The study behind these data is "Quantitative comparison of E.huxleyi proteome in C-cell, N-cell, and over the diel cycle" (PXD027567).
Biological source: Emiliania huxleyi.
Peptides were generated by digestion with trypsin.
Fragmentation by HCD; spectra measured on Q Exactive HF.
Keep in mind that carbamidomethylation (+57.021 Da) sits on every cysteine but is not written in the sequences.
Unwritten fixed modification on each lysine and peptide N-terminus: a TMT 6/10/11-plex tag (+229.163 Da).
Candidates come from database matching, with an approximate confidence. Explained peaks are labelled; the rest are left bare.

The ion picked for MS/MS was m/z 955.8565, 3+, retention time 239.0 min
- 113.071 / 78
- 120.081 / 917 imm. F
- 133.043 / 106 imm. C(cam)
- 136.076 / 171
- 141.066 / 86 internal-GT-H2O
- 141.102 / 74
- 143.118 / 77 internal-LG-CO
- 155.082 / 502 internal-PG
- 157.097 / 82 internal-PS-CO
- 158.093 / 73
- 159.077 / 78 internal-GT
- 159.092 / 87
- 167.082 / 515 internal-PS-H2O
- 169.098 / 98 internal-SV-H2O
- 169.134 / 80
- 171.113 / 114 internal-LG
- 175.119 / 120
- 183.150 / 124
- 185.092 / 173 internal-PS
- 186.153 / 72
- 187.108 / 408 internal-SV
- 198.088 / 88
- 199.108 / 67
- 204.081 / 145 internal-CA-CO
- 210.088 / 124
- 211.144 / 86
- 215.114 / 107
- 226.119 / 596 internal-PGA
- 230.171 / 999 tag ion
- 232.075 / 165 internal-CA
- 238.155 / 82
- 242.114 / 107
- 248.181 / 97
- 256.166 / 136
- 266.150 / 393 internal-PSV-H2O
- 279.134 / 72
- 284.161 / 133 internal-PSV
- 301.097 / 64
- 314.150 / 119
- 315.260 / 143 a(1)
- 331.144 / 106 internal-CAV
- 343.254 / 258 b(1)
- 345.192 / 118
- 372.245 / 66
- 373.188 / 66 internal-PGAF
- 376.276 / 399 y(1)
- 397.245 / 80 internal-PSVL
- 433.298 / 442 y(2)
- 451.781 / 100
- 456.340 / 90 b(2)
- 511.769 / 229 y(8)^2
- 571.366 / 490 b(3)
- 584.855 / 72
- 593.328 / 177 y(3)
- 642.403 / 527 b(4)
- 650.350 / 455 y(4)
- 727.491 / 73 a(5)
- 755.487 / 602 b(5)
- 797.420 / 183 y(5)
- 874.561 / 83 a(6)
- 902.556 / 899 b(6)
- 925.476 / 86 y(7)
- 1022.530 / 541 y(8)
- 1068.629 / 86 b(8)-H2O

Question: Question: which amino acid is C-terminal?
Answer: Lysine (K)

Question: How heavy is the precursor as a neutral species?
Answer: With 1.00728 as the proton mass, (m/z − 1.00728) × 3 = 2864.548 Da.

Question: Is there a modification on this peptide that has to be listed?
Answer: No, none to report.

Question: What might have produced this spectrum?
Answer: IIDALFPSVLGGTCAVPGAFGCGK (99%)

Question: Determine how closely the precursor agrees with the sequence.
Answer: Calculated m/z: 955.8518; error: +5.0 ppm.

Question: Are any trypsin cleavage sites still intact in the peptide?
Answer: None present.